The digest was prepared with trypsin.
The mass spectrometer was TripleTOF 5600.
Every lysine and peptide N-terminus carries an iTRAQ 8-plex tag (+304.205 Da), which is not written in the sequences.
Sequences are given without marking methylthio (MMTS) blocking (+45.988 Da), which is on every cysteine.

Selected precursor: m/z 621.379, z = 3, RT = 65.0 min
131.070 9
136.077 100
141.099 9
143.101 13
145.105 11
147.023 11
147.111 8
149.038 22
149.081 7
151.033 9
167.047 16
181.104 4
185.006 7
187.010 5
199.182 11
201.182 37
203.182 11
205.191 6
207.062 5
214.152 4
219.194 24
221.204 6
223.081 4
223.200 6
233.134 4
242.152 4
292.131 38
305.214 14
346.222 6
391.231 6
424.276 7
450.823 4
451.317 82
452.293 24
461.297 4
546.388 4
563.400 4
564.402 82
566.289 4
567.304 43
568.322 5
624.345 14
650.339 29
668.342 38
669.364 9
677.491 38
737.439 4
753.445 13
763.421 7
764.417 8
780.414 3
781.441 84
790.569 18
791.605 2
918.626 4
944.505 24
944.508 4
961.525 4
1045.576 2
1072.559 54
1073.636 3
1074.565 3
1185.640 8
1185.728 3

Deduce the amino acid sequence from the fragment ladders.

With a charge of 3+, the precursor at m/z 621.379 amounts to 1861.115 Da as a neutral molecule.

y ladder as read from the C-terminus, with water plus a proton (19.018) as the base:
y1 451.317: +432.299 = K(+304.21)
y2 564.402: +113.085 = L/I
y3 677.491: +113.089 = L/I
y4 790.569: +113.078 = L/I
y5 918.626: +128.057 = Q
Last y -> MH+ (whole peptide): 943.50 = an unread stretch

b fragments, read from the N-terminus, starting with one proton (1.007):
b2 567.304: +566.297 = a gap that could be C(+45.99) + L/I, or D + F, or M + M, after taking off the terminal +304.21
b4 781.441: +214.137 = a gap that could be L/I + T
b5 944.505: +163.064 = Y
b6 1072.559: +128.054 = Q
b7 1185.640: +113.081 = L/I
Remaining mass between the last b ion and MH+ - H2O: 658.47 = an unread stretch

Combined: (566.297 Da)(214.137 Da)YQLLLK. These steps give only the mass of each gap. Mass does not tell L from I, so L stands for either.

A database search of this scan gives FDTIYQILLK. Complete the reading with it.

[iTRAQ8plex]-FD weighs 566.301, for the gap of 566.297.
TI weighs 214.132, for the gap of 214.137.
Calculated mass 1861.117 Da; observed 1861.115 Da.

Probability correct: 0.99
Fragment ions:
  136.077 imm. Y
  292.131 internal YQ
  305.214 intact tag
  451.317 y1
  546.388 y2-18
  564.402 y2
  567.304 b2
  650.339 b3-18
  677.491 y3
  753.445 a4
  763.421 b4-18
  781.441 b4
  790.569 y4
  918.626 y5
  944.505 b5
  1072.559 b6
  1185.640 b7